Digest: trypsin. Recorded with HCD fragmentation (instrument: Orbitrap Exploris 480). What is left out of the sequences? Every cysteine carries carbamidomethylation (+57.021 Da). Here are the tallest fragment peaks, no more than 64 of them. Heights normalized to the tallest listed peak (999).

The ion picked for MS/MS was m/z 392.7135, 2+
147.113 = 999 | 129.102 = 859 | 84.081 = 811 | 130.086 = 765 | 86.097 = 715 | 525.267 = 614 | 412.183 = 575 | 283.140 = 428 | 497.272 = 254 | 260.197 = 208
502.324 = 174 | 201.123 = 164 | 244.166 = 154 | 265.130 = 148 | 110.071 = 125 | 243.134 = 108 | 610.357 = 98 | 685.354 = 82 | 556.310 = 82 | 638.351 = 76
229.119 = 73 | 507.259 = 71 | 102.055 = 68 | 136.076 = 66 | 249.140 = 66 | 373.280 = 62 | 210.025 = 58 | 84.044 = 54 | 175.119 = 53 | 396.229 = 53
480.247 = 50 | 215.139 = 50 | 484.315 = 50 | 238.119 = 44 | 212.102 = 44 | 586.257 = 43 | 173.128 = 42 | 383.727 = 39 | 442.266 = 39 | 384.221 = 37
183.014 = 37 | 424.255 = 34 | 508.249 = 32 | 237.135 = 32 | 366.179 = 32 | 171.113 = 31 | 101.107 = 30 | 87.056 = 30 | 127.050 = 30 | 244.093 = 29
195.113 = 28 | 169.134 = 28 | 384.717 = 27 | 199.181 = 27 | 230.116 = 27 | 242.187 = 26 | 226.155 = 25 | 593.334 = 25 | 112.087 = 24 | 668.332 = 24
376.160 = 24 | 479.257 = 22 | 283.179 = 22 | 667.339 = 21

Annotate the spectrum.
147.113  y(1) +K
244.166  y(2) +P
442.266  y(4) +PT
556.310  y(5) +N
685.354  y(6) +E
229.119  b(2) +VE
129.102  y(1)-H2O
130.086  y(1)-NH3
226.155  y(2)-H2O
424.255  y(4)-H2O
667.339  y(6)-H2O
668.332  y(6)-NH3
201.123  a(2)
84.044  imm E-H2O
84.081  imm K-NH3
87.056  imm N
101.107  imm K
102.055  imm E

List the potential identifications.
VENPTPK
Probability: 0.98
Next best: -

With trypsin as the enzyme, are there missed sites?
Missed cleavages: none.